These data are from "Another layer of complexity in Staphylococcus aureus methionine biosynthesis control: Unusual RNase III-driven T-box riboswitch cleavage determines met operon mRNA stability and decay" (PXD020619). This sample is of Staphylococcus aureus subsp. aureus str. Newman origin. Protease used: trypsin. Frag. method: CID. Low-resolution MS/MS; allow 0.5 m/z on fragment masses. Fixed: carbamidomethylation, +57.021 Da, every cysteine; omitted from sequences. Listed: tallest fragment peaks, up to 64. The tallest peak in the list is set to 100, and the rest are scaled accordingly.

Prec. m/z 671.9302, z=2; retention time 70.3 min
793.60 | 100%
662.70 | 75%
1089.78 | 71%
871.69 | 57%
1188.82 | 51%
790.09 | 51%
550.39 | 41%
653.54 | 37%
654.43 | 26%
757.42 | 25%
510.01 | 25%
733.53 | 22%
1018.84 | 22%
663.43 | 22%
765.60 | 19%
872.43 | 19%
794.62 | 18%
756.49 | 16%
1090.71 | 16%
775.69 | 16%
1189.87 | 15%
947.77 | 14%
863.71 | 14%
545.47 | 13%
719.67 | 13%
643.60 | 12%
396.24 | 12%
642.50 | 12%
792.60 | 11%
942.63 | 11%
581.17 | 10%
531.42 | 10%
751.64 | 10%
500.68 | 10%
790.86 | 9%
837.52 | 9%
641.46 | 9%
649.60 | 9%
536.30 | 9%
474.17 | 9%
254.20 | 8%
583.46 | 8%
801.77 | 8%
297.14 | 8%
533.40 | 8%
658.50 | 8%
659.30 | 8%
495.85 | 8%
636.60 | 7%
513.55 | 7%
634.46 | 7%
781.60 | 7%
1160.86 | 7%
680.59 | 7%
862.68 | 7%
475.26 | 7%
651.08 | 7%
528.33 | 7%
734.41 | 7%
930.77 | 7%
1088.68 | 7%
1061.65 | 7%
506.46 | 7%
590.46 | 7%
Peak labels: 254.20 [y2+ +VK(+8)], 396.24 [y4+ +AA], 550.39 [y6+ +PG], 837.52 [y9+ +SSL], 506.46 [b4+], 680.59 [b6+ +SS], 793.60 [b7+ +L], 947.77 [b9+ +PG], 1018.84 [b10+ +A], 510.01 [b10++], 1089.78 [b11+ +A], 545.47 [b11++], 1188.82 [b12+ +V], 533.40 [y6-NH3+], 733.53 [y8-NH3+], 930.77 [b9-NH3+], 765.60 [a7+], 862.68 [a8+], 1061.65 [a11+], 1160.86 [a12+], 662.70 [parent-H2O++], 734.41 [y8-NH3+ 13C], 794.62 [b7+ 13C], 1090.71 [b11+ 13C], 1189.87 [b12+ 13C]
Matches:
- R(+10)ILLSSLPGAAVK(+8) (confidence 0.99)
Modifications: a heavy SILAC label on R1 and a heavy SILAC label on K13 | Chemical formula: C48[13C]12H109N11[15N]6O16 | Calculated monoisotopic mass: 1341.8463 Da | Precursor error: -0.3 ppm | Intensity explained: 52% | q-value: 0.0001 | Protein match: DNA-directed RNA polymerase subunit alpha (rpoA, A6QJ66) | Residues: 42-54